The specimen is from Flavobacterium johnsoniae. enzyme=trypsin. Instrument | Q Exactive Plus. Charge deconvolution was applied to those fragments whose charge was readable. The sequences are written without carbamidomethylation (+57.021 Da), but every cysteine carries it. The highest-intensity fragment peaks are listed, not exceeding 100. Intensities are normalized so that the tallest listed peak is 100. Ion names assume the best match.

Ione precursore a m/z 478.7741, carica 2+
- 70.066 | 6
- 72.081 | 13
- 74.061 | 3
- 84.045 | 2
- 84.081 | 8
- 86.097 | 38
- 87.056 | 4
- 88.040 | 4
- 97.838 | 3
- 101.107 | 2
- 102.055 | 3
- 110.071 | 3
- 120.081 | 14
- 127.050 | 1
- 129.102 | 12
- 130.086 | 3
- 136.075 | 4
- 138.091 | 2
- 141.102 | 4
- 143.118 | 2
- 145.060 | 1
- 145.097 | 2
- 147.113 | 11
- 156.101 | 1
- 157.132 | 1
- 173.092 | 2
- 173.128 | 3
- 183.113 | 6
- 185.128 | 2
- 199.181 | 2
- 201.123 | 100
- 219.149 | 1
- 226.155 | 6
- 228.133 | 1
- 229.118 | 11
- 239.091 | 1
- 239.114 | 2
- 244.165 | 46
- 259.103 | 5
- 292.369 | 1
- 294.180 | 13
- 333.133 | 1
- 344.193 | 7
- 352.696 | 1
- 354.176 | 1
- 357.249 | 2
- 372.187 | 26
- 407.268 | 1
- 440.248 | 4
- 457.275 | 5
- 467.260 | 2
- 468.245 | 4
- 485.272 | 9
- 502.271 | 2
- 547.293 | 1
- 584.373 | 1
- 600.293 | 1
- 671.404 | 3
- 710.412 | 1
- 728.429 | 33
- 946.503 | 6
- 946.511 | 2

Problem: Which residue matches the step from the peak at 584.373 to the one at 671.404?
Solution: Observed 87.031, residue mass 87.032, matched to serine (S).

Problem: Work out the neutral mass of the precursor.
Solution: From (m/z − 1.00728) × 2 we get 955.534 Da.

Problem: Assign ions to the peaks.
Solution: 70.066 [immonium P], 84.081 [immonium K-NH3], 86.097 [immonium L/I], 87.056 [immonium N], 88.040 [a1], 101.107 [immonium K], 127.050 [int GS-H2O], 129.102 [y1-H2O], 130.086 [y1-NH3], 145.060 [int GS], 147.113 [y1], 201.123 [a2], 226.155 [y2-H2O], 228.133 [int NL], 229.118 [b2], 244.165 [y2], 259.103 [int GSN], 357.249 [y3], 372.187 [int LGSN], 584.373 [y5], 600.293 [b6], 671.404 [y6], 710.412 [y7-H2O], 728.429 [y7]

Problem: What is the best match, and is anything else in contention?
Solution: DLGSNLIPK, near certain